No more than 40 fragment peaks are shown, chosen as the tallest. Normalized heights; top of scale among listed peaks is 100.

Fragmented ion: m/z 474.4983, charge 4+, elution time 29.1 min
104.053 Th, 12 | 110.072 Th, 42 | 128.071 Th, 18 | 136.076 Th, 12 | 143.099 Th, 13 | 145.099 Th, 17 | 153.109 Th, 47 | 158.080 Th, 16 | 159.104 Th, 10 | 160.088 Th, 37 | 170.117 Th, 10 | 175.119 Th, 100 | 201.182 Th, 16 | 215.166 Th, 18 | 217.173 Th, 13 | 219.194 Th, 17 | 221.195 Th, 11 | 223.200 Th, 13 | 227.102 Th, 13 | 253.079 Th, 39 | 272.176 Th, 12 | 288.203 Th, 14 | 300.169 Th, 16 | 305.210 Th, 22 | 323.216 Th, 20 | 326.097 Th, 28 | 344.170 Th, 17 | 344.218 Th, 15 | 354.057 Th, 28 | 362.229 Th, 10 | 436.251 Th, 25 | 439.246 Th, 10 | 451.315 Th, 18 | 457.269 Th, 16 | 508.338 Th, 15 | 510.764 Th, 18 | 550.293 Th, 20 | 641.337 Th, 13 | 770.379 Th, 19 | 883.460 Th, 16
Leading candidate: (+304.21)-MNPEVHIESHELR (prob. 0.99)
Formula: C74[13C]7H131N24[15N]O25S
Calculated mass: 1893.9674 Da
Error: -1.7 ppm
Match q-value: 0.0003
Measured neutral mass: 1893.964 Da
Peak identities: [(175.119, "y(1)"), (110.072, "Imm-H"), (436.251, "b(1)"), (305.210, "whole tag"), (550.293, "b(2)"), (770.379, "y(6)"), (510.764, "y(8)^2"), (883.460, "y(7)"), (288.203, "y(2)"), (641.337, "y(5)"), (104.053, "Imm-M")]

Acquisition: This one is from Penaeus vannamei. Recorded for this sample: material: hepatopancreas; treatment: white spot syndrome virus infection; time: 12 h post infection. Proteins were proteolysed with trypsin. The data come from Q Exactive HF.